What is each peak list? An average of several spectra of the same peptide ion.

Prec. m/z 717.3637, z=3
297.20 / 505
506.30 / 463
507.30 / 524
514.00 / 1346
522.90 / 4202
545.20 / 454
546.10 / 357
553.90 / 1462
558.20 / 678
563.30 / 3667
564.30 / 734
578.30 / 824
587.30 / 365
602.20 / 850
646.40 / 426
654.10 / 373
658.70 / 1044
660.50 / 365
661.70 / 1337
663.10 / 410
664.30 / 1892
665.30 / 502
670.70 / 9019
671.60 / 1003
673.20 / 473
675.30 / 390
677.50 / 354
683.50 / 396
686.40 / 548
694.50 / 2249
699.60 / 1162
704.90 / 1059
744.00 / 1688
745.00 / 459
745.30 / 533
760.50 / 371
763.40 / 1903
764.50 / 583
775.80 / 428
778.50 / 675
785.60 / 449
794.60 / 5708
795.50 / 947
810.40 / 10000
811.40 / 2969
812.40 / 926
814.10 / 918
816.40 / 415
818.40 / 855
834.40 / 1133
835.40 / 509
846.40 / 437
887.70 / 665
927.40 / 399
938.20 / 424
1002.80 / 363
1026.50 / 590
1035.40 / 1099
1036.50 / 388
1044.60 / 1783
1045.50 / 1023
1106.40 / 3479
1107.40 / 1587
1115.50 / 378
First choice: Q(pyro)IYEHGVPQAPLAVTGETEK
Certainty: 0.99
Matched intensity: 78%
Cleavages seen: 10 of 19
Protein's organism: Escherichia coli
Stretches of unproven order: Q1-V7, P8-Q9, E17-T18, E19-K20
Annotated peaks:
y4: 506.30
y5: 563.30
y6: 664.30
y7: 763.40
y8: 834.40
y10: 1044.60
y10++: 522.90
y11: 1115.50
y13++: 670.70
b7: 810.40
b9: 1035.40
b10: 1106.40
b10++: 553.90
b11++: 602.20
b12++: 658.70
b13++: 694.50
b14++: 744.00
b15++: 794.60
b18++: 938.20
y6-H2O: 646.40
y7-H2O: 745.30
y8-H2O: 816.40
y10-H2O: 1026.50
y10-H2O++: 514.00
b16-H2O++: 814.10
y5 M+1: 564.30
y6 M+1: 665.30
y7 M+1: 764.50
b7 M+1: 811.40
y8 M+1: 835.40
b9 M+1: 1036.50
y10 M+1: 1045.50
b10 M+1: 1107.40

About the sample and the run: The sample is from Escherichia coli. Precursors were fragmented using CID. Fragment masses are of low resolution, good to about 0.5 m/z.